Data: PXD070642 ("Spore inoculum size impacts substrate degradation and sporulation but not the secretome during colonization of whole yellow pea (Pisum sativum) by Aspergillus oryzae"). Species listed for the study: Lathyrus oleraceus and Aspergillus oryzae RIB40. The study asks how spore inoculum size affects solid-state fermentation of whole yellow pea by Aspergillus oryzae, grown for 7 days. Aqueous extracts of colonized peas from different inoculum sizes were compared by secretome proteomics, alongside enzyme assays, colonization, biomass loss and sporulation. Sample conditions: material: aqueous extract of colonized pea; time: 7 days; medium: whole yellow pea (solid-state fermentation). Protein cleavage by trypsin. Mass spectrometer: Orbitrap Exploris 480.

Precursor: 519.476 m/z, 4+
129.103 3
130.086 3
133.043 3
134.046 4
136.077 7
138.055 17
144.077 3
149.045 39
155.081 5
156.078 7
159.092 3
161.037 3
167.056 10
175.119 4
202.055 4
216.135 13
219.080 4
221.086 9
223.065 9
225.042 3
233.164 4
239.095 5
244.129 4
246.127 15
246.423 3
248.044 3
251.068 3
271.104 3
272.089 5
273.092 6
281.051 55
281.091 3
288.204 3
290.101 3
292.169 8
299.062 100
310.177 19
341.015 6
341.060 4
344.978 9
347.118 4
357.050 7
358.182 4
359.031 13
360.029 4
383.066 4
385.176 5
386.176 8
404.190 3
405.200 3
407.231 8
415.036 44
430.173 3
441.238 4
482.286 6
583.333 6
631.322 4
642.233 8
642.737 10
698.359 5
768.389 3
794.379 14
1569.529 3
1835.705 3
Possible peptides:
  AM(ox)LFGHSDSNGDEDTGHLR [fairly confident]
Modifications: oxidation on M2
Molecular formula: C84H127N27O33S
Calculated monoisotopic mass: 2073.8810 Da
Explained intensity: 8%
Cleavages seen: 6 of 18
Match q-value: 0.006
Protein: Probable pectate lyase A (plyA, Q2U8R6)
Location: 188-206
Organism: Aspergillus oryzae
Residues the ladder does not order: A1-M2, L3-E13, G16-H17
Annotated peaks:
155.081  b2-CH4SO
175.119  y1
219.080  b2
288.204  y2
292.169  y5 2+
405.200  y7-H2O 2+
482.286  y4
583.333  y5
698.359  y6